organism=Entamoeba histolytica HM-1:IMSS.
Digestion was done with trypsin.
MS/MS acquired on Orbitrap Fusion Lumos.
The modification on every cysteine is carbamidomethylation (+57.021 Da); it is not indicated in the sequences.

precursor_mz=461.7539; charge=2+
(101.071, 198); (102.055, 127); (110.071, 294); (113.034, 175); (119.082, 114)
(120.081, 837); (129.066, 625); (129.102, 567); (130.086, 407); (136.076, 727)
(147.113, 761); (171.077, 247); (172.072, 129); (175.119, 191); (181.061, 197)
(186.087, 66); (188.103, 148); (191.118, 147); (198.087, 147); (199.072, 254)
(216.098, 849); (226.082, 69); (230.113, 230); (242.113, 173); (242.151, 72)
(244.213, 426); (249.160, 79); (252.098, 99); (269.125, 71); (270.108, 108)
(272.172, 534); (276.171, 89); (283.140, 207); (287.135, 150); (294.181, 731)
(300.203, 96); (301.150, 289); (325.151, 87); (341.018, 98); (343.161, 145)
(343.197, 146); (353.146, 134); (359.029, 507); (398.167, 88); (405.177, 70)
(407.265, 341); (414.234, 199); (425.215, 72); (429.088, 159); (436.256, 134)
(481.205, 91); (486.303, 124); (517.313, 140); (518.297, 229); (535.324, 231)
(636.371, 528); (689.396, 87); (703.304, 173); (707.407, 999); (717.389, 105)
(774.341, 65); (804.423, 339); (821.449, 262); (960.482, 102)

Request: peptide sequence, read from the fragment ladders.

From precursor m/z 461.7539 and charge 2+, the neutral mass comes to 921.493 Da.

y ladder, starting at 19.018 for water plus a proton, read from the C-terminus:
y1 147.113: +128.095 = K
y2 294.181: +147.068 = F
y3 407.265: +113.084 = L/I
y4 535.324: +128.059 = Q
y5 636.371: +101.047 = T
y6 707.407: +71.036 = A
y7 821.449: +114.042 = N
From the final y ion to the full peptide (MH+): 101.05 = T

b series, N-terminal end first, starting from the mass of a proton (1.007):
b2 216.098: +215.091 = a mass that would fit N + T, or Q + S
b3 287.135: +71.037 = A

TNATQLFK, calculated mass 921.492 Da, is the peptide that was matched. The masses do not tell L from I, so that choice is not read from the ladders.

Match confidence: almost certain
Peak assignments: 101.071 imm Q, 120.081 imm F, 129.102 y1-H2O, 130.086 y1-NH3, 147.113 y1, 186.087 internal NA, 188.103 a2, 198.087 b2-H2O, 199.072 b2-NH3, 216.098 b2, 230.113 internal TQ, 242.151 internal QL, 269.125 b3-H2O, 270.108 b3-NH3, 276.171 y2-H2O, 283.140 internal ATQ-H2O, 287.135 b3, 294.181 y2, 301.150 internal ATQ, 343.197 internal TQL, 407.265 y3, 414.234 internal ATQL, 517.313 y4-H2O, 518.297 y4-NH3, 535.324 y4, 636.371 y5, 689.396 y6-H2O, 707.407 y6, 804.423 y7-NH3, 821.449 y7